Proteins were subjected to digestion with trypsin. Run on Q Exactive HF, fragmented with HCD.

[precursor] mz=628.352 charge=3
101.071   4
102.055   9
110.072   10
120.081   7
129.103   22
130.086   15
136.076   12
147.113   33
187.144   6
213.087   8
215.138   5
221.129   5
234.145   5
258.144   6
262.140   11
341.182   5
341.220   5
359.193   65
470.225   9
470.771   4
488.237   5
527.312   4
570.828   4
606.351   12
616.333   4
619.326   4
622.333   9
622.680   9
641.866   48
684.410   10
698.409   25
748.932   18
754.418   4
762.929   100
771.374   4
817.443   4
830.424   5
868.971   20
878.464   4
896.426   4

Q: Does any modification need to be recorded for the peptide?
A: Nope.

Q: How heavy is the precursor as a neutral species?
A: The expression (m/z − 1.00728) × 3 evaluates to 1882.034 Da.

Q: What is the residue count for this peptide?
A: It has 17 residues.

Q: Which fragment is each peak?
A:
b14++	762.929
y3	359.193
b12++	641.866
y1	147.113
b13++	698.409
y1-H2O	129.103
b16++	868.971
y1-NH3	130.086
b11++	606.351
y2	262.140
E immonium	102.055
precursor-NH3+++	622.680
y4-H2O	470.225
internal PD	213.087
y8	830.424
y4	488.237
y3-H2O	341.182
Q immonium	101.071
b9++	527.312
b14-NH3++	754.418
b8++	470.771
b10++	570.828

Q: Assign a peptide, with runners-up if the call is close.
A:
1. RVREAQSLISAAIEPDK: 99%